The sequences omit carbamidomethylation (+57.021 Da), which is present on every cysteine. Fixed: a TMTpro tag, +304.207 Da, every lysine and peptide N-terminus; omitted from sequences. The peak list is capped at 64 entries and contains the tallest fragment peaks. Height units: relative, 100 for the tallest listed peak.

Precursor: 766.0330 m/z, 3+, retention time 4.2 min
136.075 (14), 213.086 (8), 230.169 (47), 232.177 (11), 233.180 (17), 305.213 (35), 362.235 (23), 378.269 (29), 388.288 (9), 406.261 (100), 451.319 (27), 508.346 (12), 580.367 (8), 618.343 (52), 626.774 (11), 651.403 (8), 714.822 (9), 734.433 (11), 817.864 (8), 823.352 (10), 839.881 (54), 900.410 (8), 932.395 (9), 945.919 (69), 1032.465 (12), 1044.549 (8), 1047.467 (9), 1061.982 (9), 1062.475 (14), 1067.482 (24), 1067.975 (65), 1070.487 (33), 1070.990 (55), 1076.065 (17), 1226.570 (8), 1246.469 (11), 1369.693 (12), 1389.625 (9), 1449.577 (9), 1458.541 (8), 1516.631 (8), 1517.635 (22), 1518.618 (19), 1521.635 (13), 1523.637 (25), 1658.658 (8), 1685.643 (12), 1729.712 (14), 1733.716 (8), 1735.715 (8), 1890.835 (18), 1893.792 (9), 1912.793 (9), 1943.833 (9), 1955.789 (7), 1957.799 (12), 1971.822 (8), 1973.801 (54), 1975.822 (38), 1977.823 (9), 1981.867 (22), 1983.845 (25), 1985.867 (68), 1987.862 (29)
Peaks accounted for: {"136.075": "imm. Y", "305.213": "tag ion", "378.269": "a1+", "406.261": "b1+", "451.319": "y1+", "580.367": "y2+", "618.343": "b3+", "651.403": "y3+", "734.433": "y4-H2O+", "839.881": "y11++", "945.919": "y13++", "1226.570": "y7+", "1389.625": "y8+", "1890.835": "y13+"}
Candidate sequences:
1. TPDTSTYCYETAEK with a sodium ion in place of a proton (+21.982 Da) (unlocalised) - 90%
Protein: Microtubule-associated protein 1B (MAP1B, P46821); Location: 2034-2047; Protein's organism: Homo sapiens; Neutral mass: 2295.077 Da

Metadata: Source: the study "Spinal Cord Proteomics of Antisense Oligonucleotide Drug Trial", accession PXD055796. The sample was taken from Homo sapiens. Proteins were subjected to digestion with trypsin. How were the spectra acquired? On Orbitrap Astral, using HCD.